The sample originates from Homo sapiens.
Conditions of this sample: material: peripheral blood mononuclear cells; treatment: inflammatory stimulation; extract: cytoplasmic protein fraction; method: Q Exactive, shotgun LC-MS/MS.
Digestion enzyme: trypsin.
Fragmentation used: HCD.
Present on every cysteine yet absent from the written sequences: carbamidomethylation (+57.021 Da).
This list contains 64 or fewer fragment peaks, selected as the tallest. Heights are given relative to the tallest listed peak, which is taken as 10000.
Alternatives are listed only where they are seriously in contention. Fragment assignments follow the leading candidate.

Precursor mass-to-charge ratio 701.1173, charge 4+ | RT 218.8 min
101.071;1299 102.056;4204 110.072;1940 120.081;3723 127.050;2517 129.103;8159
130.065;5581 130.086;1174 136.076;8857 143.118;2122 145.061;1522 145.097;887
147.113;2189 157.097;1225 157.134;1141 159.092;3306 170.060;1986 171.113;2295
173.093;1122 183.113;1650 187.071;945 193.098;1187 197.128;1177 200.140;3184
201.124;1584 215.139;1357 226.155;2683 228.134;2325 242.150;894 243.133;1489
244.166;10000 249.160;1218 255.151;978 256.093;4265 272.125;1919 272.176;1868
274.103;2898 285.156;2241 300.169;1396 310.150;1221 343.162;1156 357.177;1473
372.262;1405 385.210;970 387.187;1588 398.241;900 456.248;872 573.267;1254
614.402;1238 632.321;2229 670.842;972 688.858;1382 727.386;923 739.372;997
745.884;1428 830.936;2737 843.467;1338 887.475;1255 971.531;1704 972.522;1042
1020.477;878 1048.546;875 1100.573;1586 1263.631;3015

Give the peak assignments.
147.113: y1 +K
244.166: y2 +P
614.402: y5 +RLT
843.467: y7 +ND
971.531: y8 +Q
1100.573: y9 +E
1263.631: y10 +Y
632.321: y10++
688.858: y11++ +I
745.884: y12++ +N
830.936: y14++ +GL
887.475: y15++ +L
145.061: b2 +GS
274.103: b3 +E
387.187: b4 +L
573.267: b5 +W
129.103: y1-H2O
130.086: y1-NH3
226.155: y2-H2O
127.050: b2-H2O
256.093: b3-H2O
143.118: int. LG-CO
157.097: int. GV
171.113: int. LG
187.071: int. DA
197.128: int. LT-H2O
200.140: int. LN-CO
215.139: int. LT
228.134: int. LN
242.150: int. ALG
243.133: int. EL
272.125: int. GVD
272.176: int. LW-CO
285.156: int. GLN
300.169: int. LW
343.162: int. GVDA
357.177: int. DALG
385.210: int. LGVD
398.241: int. LGLN
101.071: immonium Q
102.056: immonium E
136.076: immonium Y
159.092: immonium W

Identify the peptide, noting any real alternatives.
GSELWLGVDALGLNIYEQNDRLTPK 99%

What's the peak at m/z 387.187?
At m/z 387.187: b4, corresponding to the first 4 residues (GSEL), charge 1+.

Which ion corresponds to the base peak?
m/z 244.166 is assigned as y2, that is, the last 2 residues (PK), charge 1+.